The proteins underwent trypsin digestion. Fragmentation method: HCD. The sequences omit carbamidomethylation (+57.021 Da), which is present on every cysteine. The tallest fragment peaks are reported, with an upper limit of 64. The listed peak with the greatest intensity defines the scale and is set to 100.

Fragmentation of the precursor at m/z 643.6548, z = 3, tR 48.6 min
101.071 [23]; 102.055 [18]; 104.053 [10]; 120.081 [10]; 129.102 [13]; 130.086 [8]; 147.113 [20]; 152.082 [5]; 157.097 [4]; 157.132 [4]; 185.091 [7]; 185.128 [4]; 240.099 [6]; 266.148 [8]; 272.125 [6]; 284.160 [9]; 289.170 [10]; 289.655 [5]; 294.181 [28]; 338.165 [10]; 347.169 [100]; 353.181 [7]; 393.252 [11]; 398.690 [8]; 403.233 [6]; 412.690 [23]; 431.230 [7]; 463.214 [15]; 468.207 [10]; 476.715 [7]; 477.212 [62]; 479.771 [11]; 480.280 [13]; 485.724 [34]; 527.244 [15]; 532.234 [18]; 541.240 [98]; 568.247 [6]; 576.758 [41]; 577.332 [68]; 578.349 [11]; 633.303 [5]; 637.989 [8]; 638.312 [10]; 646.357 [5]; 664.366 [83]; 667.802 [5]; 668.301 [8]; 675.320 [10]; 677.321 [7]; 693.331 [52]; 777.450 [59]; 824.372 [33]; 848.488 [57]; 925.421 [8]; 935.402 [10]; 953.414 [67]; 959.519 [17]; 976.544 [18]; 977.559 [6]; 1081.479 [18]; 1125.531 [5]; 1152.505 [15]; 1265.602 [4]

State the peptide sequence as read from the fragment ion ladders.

The precursor at m/z 643.6548, charge 3+, has a neutral mass of 1927.943 Da.

The y series is read from the C-terminus and starts from water plus a proton (19.018):
y1 147.113: +128.095 = K
y2 294.181: +147.068 = F
y3 393.252: +99.071 = V
y4 480.280: +87.028 = S
y5 577.332: +97.052 = P
y6 664.366: +87.034 = S
y7 777.450: +113.084 = L/I
y8 848.488: +71.038 = A
y9 976.544: +128.056 = Q
From the last y ion to the whole peptide (MH+): 952.41 = residues left unassigned

b-ion series, N-terminus onward, starting at 1.007 (a proton):
b(n) 693.331: +692.324 = residues left unassigned
b(n) 824.372: +131.041 = M
b(n) 953.414: +129.042 = E
b(n) 1081.479: +128.065 = Q
b(n) 1152.505: +71.026 = A
b(n) 1265.602: +113.097 = L/I

Reading, N- to C-terminus: [692.324]MEQALSPSVFK (unresolved stretches are given as masses). Any L could be I.

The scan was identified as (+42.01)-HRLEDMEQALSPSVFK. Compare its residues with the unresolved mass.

Gap 692.324 -> (+42.01)-HRLED (692.324)
The whole peptide comes to 1927.946 Da, against 1927.943 measured.

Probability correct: 99%
Peaks accounted for:
101.071  Imm-Q
102.055  Imm-E
104.053  Imm-M
120.081  Imm-F
129.102  y1-H2O+
130.086  y1-NH3+
147.113  y1+
152.082  a1+
157.097  internal-SP-CO
157.132  internal-AL-CO
185.091  internal-SP
185.128  internal-AL
266.148  internal-PSV-H2O
272.125  internal-SPS
284.160  internal-PSV
289.170  y5++
289.655  b4++
294.181  y2+
338.165  b5-H2O++
347.169  b5++
393.252  y3+
412.690  b6++
431.230  internal-PSVF
468.207  b7-H2O++
477.212  b7++
479.771  y9-H2O++
480.280  y4+
532.234  b8-H2O++
541.240  b8++
568.247  b9-NH3++
576.758  b9++
577.332  y5+
633.303  b10++
646.357  y6-H2O+
664.366  y6+
667.802  b11-H2O++
668.301  b11-NH3++
675.320  b5-H2O+
693.331  b5+
777.450  y7+
824.372  b6+
848.488  y8+
925.421  a7+
935.402  b7-H2O+
953.414  b7+
959.519  y9-NH3+
976.544  y9+
1081.479  b8+
1152.505  b9+
1265.602  b10+